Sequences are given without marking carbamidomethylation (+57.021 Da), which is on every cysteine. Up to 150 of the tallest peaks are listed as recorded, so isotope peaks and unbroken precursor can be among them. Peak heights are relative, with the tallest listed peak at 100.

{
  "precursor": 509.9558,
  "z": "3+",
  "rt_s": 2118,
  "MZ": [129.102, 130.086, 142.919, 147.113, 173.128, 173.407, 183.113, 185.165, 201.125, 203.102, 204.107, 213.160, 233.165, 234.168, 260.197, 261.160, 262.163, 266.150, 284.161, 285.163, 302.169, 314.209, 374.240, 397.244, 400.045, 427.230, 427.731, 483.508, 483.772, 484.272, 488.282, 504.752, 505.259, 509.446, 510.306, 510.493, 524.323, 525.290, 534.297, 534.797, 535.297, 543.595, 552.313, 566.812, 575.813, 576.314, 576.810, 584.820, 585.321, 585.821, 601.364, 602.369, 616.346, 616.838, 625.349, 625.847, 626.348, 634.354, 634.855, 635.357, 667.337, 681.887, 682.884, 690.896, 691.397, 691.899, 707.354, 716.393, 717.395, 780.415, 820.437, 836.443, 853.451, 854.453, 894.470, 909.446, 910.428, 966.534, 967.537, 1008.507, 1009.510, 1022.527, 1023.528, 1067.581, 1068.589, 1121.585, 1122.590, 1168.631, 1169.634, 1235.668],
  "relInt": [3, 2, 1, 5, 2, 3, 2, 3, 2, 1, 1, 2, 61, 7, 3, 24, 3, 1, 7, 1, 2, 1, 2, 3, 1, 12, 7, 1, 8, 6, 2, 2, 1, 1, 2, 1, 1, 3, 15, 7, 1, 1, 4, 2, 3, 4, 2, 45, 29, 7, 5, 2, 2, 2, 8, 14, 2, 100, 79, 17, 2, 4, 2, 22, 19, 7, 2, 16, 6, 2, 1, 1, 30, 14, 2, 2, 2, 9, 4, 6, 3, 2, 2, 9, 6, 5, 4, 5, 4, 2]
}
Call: FLVTTLHDLNNLK
Conf.: 0.99
Molecular formula: C70H114N18O20
Calculated monoisotopic mass: 1526.8457 Da
Error: -0.1 ppm
Share of listed intensity explained: 88%
Bond coverage: 12 of 12
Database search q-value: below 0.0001
Protein match: Alanine-anticapsin ligase BacD (bacD, A0A0D8FU56)
Residues the ladder does not order: none
Fragment assignments:
129.102  y1-H2O
130.086  y1-NH3
147.113  y1
173.128  int(VT-CO)
183.113  int(VT-H2O)
185.165  int(LV-CO)
201.125  int(VT)
203.102  int(TT)
213.160  int(LV)
233.165  a2
234.168  a2 isotope
260.197  y2
261.160  b2
262.163  b2 isotope
284.161  int(VTT-H2O)
285.163  int(VTT-H2O) isotope
302.169  int(VTT)
314.209  int(LVT)
374.240  y3
427.230  y7^2+
427.731  y7^2+ isotope
483.772  y8^2+
484.272  y8^2+ isotope
488.282  y4
525.290  y9-H2O^2+
534.297  y9^2+
534.797  y9^2+ isotope
535.297  y9^2+ 2nd isotope
575.813  y10-H2O^2+
576.314  y10-H2O^2+ isotope
584.820  y10^2+
585.321  y10^2+ isotope
585.821  y10^2+ 2nd isotope
601.364  y5
602.369  y5 isotope
625.349  y11-H2O^2+
634.354  y11^2+
634.855  y11^2+ isotope
635.357  y11^2+ 2nd isotope
681.887  y12-H2O^2+
690.896  y12^2+
691.397  y12^2+ isotope
691.899  y12^2+ 2nd isotope
716.393  y6
717.395  y6 isotope
853.451  y7
854.453  y7 isotope
966.534  y8
967.537  y8 isotope
1067.581  y9
1068.589  y9 isotope
1168.631  y10
1169.634  y10 isotope

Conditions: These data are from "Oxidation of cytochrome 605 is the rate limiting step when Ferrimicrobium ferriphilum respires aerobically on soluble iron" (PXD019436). The sample comes from Ferrimicrobium acidiphilum DSM 19497. The sample: strain: DSM 19497; material: cells. The protein sample was treated with trypsin for digestion. Instrument: Orbitrap Fusion (fragmentation by HCD).